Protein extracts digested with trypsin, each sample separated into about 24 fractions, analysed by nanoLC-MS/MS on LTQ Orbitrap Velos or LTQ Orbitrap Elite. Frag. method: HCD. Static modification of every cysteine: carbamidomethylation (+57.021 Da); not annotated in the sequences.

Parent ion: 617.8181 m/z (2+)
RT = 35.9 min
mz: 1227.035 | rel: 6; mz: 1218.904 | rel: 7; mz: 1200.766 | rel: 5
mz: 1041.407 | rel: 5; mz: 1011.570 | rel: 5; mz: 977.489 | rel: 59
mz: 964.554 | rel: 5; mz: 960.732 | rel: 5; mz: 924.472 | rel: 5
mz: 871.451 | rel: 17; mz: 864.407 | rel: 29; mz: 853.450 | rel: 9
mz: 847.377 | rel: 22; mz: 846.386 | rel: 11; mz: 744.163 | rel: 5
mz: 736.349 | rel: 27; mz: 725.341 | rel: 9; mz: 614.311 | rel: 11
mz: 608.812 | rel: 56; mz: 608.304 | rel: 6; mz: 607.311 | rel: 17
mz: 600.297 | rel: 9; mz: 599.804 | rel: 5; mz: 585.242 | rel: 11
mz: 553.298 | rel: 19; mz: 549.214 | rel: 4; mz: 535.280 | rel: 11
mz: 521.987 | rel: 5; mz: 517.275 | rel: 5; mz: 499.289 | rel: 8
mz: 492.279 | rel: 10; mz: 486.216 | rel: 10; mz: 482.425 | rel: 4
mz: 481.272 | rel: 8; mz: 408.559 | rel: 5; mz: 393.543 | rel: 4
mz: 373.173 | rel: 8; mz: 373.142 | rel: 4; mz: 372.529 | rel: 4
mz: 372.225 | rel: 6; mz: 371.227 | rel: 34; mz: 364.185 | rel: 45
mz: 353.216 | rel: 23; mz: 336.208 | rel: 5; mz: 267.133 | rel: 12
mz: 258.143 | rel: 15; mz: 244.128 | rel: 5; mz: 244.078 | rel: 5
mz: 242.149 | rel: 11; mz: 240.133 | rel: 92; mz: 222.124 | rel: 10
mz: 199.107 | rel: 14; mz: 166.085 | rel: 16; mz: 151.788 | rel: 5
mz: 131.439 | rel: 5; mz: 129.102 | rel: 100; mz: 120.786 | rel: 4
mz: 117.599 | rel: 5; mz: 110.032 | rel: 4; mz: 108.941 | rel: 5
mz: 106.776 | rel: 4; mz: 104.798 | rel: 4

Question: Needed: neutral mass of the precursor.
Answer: Evaluating 2 × (m/z − 1.00728) gives 1233.622 Da.

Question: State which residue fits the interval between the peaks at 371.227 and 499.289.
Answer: The gap comes to 128.062. The residue that fits is glutamine (Q), residue mass 128.059.

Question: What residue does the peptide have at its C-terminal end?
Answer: That is phenylalanine (F).

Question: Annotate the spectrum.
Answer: y1+ = 166.085, PT internal = 199.107, b2-H2O+ = 240.133, LQ internal = 242.149, DK internal = 244.128, b2+ = 258.143, y2+ = 267.133, b3-H2O+ = 353.216, y3+ = 364.185, b3+ = 371.227, EDK internal = 373.173, b4-H2O+ = 481.272, LQED internal = 486.216, y4+ = 492.279, b4+ = 499.289, b9++ = 535.280, y9++ = 553.298, y5+ = 607.311, precursor-H2O++ = 608.812, b6-H2O+ = 725.341, y6+ = 736.349, y7-H2O+ = 846.386, y7-NH3+ = 847.377, b7-H2O+ = 853.450, y7+ = 864.407, b7+ = 871.451, y8+ = 977.489

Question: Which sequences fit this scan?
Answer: EKLQEDKPTF (prob. 0.99)

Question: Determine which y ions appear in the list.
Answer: y1, y2, y3, y4, y5, y6, y7, y8 and y9.

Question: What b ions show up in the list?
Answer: b2, b3, b4, b7 and b9.